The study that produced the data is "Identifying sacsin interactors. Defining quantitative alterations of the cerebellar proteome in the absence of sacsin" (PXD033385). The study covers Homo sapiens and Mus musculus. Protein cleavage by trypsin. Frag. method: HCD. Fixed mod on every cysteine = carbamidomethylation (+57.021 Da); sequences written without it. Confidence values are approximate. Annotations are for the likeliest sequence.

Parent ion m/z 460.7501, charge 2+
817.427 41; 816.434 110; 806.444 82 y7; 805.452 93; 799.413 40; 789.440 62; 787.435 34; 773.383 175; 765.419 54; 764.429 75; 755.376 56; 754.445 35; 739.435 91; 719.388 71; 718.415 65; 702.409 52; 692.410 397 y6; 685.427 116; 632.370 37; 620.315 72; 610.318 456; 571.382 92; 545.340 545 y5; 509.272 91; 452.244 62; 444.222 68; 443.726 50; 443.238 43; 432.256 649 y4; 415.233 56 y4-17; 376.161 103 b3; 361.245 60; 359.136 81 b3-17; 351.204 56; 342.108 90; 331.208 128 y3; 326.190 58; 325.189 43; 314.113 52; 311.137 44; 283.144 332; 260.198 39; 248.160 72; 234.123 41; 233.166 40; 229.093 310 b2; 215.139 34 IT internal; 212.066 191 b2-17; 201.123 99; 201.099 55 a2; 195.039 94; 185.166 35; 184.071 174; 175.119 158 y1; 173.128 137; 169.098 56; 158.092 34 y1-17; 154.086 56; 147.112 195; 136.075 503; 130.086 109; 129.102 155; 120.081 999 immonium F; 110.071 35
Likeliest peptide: NNFITGVR
Probability: 99%
Modified residues: none; Elemental formula: C40H65N13O12; Calculated mass: 919.4876 Da; Precursor error: -2.1 ppm; Neutral mass: 919.486 Da; Stretches of unproven order: G6-V7
Probably co-isolated: FYTGTGFK [z=2] - y1 147.112, b2 311.137, y3 351.204, y5 509.272, y6 610.318, y7 773.383